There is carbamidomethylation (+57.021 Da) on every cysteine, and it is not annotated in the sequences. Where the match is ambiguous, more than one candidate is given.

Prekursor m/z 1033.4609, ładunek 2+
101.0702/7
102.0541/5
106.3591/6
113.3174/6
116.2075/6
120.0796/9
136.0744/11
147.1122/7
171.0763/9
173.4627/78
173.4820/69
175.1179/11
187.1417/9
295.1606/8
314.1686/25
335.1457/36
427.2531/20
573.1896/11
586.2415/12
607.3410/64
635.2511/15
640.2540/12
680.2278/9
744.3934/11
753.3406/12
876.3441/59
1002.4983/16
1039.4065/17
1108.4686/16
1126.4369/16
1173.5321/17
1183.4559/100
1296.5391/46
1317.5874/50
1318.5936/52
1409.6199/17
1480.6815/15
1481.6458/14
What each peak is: imm. E = 102.0541; imm. Y = 136.0744; y1 = 175.1179; int(EAL) = 314.1686; y2 = 335.1457; int(EALL) = 427.2531; b5 = 586.2415; b6-17 = 640.2540; y5 = 680.2278; b7-17 = 753.3406; y7 = 876.3441; y8 = 1039.4065; y9 = 1126.4369; b11-17 = 1173.5321; y10 = 1183.4559; y11 = 1296.5391; y12 = 1409.6199
Candidates:
1) LDNNEALLGSYPVDDDCR - 0.99
Mods: only the fixed ones
Elemental formula: C85H132N24O34S
Calculated mass: 2064.9058 Da
Bond coverage: 10 of 17
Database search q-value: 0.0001
Taxon: Labeo rohita
Precursor neutral mass: 2064.907 Da
Stretches of unproven order: L1-E5, P12-V13

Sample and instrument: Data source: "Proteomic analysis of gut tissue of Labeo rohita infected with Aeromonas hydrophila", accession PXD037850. This one is from Labeo rohita. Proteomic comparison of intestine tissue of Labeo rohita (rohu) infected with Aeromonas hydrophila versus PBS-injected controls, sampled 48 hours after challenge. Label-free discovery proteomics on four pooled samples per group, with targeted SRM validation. Digestion protease: trypsin. How were the spectra acquired? On Orbitrap Fusion, using HCD.